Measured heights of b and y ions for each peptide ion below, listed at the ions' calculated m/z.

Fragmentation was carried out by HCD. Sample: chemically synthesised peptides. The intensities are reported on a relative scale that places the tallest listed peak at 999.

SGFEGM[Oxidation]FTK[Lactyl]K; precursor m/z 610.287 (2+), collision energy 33
145.061;85 "b2"
147.113;418 "y1"
292.129;329 "b3"
347.229;462 "y2"
421.172;47 "b4"
448.277;269 "y3"
538.260;112 "y8^2"
595.345;324 "y4"
742.380;101 "y5"
799.402;999 "y6"
928.444;556 "y7"
1075.513;110 "y8"

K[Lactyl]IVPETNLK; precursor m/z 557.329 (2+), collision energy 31
147.113;146 "y1"
260.197;50 "y2"
314.207;631 "b2"
351.195;77 "y6^2"
374.240;34 "y3"
400.729;19 "y7^2"
413.276;206 "b3"
457.271;33 "y8^2"
475.287;106 "y4"
484.277;5 "b8^2"
510.329;10 "b4"
604.330;47 "y5"
701.383;999 "y6"
800.451;648 "y7"
913.535;93 "y8"
967.546;4 "b8"

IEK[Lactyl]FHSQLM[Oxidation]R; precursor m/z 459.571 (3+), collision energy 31
175.119;364 "y1"
243.134;297 "b2"
322.154;26 "y2"
394.198;370 "y6^2"
435.238;114 "y3"
443.250;510 "b3"
467.732;140 "y7^2"
563.297;268 "y4"
567.790;999 "y8^2"
601.797;109 "b9^2"
632.311;669 "y9^2"
650.329;414 "y5"
727.377;20 "b5"
787.388;330 "y6"
934.456;165 "y7"

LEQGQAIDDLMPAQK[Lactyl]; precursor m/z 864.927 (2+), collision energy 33
219.134;264 "y1"
243.134;40 "b2"
347.193;294 "y2"
371.193;39 "b3"
418.230;96 "y3"
428.214;48 "b4"
515.282;999 "y4"
556.273;26 "b5"
627.310;84 "b6"
646.323;105 "y5"
740.394;33 "b7"
855.421;29 "b8"
970.448;84 "b9"
1083.532;47 "b10"
1173.582;100 "y10"
1214.572;22 "b11"

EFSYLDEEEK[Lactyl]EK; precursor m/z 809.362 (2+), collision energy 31
147.113;255 "y1"
276.155;110 "y2"
277.118;243 "b2"
364.150;242 "b3"
476.271;434 "y3"
489.717;38 "y7^2"
605.314;177 "y4"
734.357;491 "y5"
755.325;14 "b6"
863.399;312 "y6"
884.367;21 "b7"
978.426;999 "y7"
1091.510;614 "y8"
1254.574;384 "y9"
1341.606;271 "y10"
1488.674;6 "y11"

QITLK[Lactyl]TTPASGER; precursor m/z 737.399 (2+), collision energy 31
175.119;159 "y1"
242.150;299 "b2"
304.162;19 "y2"
308.656;3 "y6^2"
343.198;191 "b3"
361.183;53 "y3"
379.226;1 "b6^2"
448.215;69 "y4"
456.282;82 "b4"
478.277;7 "b8^2"
509.762;73 "y9^2"
519.252;39 "y5"
557.311;13 "b10^2"
566.304;34 "y10^2"
585.822;5 "b11^2"
616.305;714 "y6"
616.828;13 "y11^2"
656.398;25 "b5"
717.353;381 "y7"
757.445;13 "b6"
818.400;999 "y8"
858.493;5 "b7"
955.546;2 "b8"
1018.516;553 "y9"
1131.600;295 "y10"
1170.636;3 "b11"
1232.648;655 "y11"
1345.732;15 "y12"

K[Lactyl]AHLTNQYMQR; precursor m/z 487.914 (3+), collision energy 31
175.119;453 "y1"
205.113;7 "b3^2"
217.613;41 "y3^2"
261.655;10 "b4^2"
272.160;65 "b2"
299.144;24 "y4^2"
303.178;523 "y2"
312.179;77 "b5^2"
369.201;322 "b6^2"
409.219;287 "b3"
420.195;7 "y6^2"
433.230;45 "b7^2"
434.218;999 "y3"
522.303;134 "b4"
597.281;616 "y4"
623.351;132 "b5"
631.309;2 "y10^2"
644.311;4 "b10^2"
725.340;93 "y5"
737.394;133 "b6"
839.383;25 "y6"
865.453;147 "b7"
940.431;18 "y7"
1028.516;3 "b8"
1159.556;2 "b9"

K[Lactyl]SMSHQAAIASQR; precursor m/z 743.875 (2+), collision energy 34
175.119;211 "y1"
288.155;266 "b2"
303.178;45 "y2"
390.210;188 "y3"
419.196;187 "b3"
457.213;22 "b8^2"
461.247;399 "y4"
491.265;309 "y9^2"
506.228;65 "b4"
534.781;157 "y10^2"
574.331;259 "y5"
600.301;170 "y11^2"
643.287;218 "b5"
643.817;281 "y12^2"
645.368;480 "y6"
716.405;999 "y7"
771.345;247 "b6"
842.383;158 "b7"
844.464;963 "y8"
913.420;174 "b8"
981.522;543 "y9"
1026.504;140 "b9"
1068.554;450 "y10"
1097.541;92 "b10"
1184.573;48 "b11"
1199.595;250 "y11"
1286.627;155 "y12"

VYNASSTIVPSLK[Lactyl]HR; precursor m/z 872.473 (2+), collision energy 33
175.119;145 "y1"
263.139;122 "b2"
312.178;47 "y2"
377.182;140 "b3"
448.219;86 "b4"
512.294;40 "y3"
535.251;24 "b5"
625.378;24 "y4"
809.463;999 "y6"
908.531;445 "y7"
1021.615;171 "y8"
1122.663;165 "y9"
1209.695;270 "y10"
1296.727;271 "y11"
1367.764;87 "y12"
1481.807;66 "y13"

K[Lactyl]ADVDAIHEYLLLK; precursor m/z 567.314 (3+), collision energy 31
147.113;999 "y1"
187.144;51 "y3^2"
260.197;403 "y2"
272.160;337 "b2"
373.281;100 "y3"
387.187;351 "b3"
389.739;26 "y6^2"
458.269;505 "y7^2"
461.735;81 "b8^2"
486.256;130 "b4"
486.365;46 "y4"
514.811;72 "y8^2"
526.256;316 "b9^2"
550.329;252 "y9^2"
601.283;107 "b5"
607.788;242 "b10^2"
607.843;196 "y10^2"
649.428;192 "y5"
657.377;170 "y11^2"
664.330;121 "b11^2"
672.320;95 "b6"
714.890;428 "y12^2"
720.872;15 "b12^2"
750.409;505 "y13^2"
778.471;387 "y6"
785.404;65 "b7"
915.530;439 "y7"
1028.614;55 "y8"
1051.505;67 "b9"
1099.651;65 "y9"
1214.569;73 "b10"
1214.678;111 "y10"
1313.746;11 "y11"
1327.653;77 "b11"
1428.773;3 "y12"
1440.737;42 "b12"

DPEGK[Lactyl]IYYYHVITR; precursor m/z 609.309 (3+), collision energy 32
175.119;94 "y1"
213.087;999 "b2"
276.167;38 "y2"
313.193;27 "y5^2"
342.130;53 "b3"
389.251;50 "y3"
394.724;12 "y6^2"
399.151;21 "b4"
476.256;26 "y7^2"
488.319;54 "y4"
557.788;67 "y8^2"
614.330;48 "y9^2"
625.378;47 "y5"
742.898;8 "y11^2"
788.441;67 "y6"
807.420;26 "y12^2"
875.415;11 "b7"
951.505;59 "y7"
1038.478;4 "b8"
1114.568;59 "y8"
1201.541;1 "b9"
1227.652;29 "y9"

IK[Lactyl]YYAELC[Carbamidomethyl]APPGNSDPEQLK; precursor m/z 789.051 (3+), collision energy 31
147.113;172 "y1"
260.197;91 "y2"
307.679;14 "y5^2"
314.207;102 "b2"
356.189;85 "b5^2"
365.193;64 "y6^2"
388.255;51 "y3"
420.711;64 "b6^2"
477.271;99 "b3"
517.298;19 "y4"
542.767;138 "y10^2"
591.293;999 "y11^2"
614.351;279 "y5"
626.812;28 "y12^2"
640.334;101 "b4"
706.827;4 "y13^2"
711.371;77 "b5"
729.378;4 "y6"
816.410;56 "y7"
840.414;295 "b6"
863.409;14 "y16^2"
930.453;20 "y8"
953.498;45 "b7"
987.474;9 "y9"
1084.527;310 "y10"
1110.020;22 "b19^2"
1181.580;232 "y11"

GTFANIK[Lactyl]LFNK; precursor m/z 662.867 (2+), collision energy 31
147.113;793 "y1"
159.076;302 "b2"
261.156;532 "y2"
306.145;333 "b3"
377.182;200 "b4"
408.224;786 "y3"
417.758;93 "y6^2"
491.225;69 "b5"
510.298;6 "y8^2"
521.308;765 "y4"
583.832;29 "y9^2"
721.424;999 "y5"
804.425;42 "b7"
834.508;370 "y6"
948.551;661 "y7"
1019.588;547 "y8"
1064.578;7 "b9"
1166.657;172 "y9"